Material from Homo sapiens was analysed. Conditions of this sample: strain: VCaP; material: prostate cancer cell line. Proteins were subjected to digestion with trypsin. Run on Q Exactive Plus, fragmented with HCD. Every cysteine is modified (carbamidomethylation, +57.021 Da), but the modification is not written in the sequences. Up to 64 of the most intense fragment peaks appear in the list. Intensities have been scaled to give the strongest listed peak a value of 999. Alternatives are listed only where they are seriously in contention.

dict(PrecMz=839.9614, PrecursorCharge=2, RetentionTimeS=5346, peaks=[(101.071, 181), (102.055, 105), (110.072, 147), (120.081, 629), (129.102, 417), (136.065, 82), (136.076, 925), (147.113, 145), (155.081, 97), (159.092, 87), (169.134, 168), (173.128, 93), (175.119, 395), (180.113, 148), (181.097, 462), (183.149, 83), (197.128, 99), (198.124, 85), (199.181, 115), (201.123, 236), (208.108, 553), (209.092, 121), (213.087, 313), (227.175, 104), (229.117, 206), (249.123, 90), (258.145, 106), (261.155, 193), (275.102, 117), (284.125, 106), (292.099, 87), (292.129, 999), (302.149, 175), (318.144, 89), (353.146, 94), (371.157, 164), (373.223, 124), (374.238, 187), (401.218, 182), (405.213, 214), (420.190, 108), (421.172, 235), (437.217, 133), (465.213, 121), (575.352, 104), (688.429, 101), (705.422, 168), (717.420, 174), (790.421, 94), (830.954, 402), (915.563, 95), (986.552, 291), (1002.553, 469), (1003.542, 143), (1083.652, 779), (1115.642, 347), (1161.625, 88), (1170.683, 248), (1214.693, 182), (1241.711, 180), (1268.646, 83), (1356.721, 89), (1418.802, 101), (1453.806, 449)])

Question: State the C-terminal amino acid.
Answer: Arginine [R].

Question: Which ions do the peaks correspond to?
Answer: [(175.119, "y1"), (575.352, "y5"), (688.429, "y6"), (915.563, "y8"), (1083.652, "y10"), (1170.683, "y11"), (1241.711, "y12"), (1453.806, "y14"), (208.108, "b2-18"), (209.092, "b2-17"), (420.190, "b4-18"), (421.172, "b4-17"), (101.071, "a1"), (198.124, "a2"), (830.954, "precursor-18^2"), (284.125, "PDA internal"), (371.157, "PDAS internal")]

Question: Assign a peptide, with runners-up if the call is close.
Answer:
- QPPDASPANLLTSLVR: 99%

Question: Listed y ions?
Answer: y1, y5, y6, y8, y10, y11, y12 and y14.

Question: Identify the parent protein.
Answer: Nuclear receptor subfamily 4immunitygroup A member 1 (NR4A1, P22736), residues 355 to 370.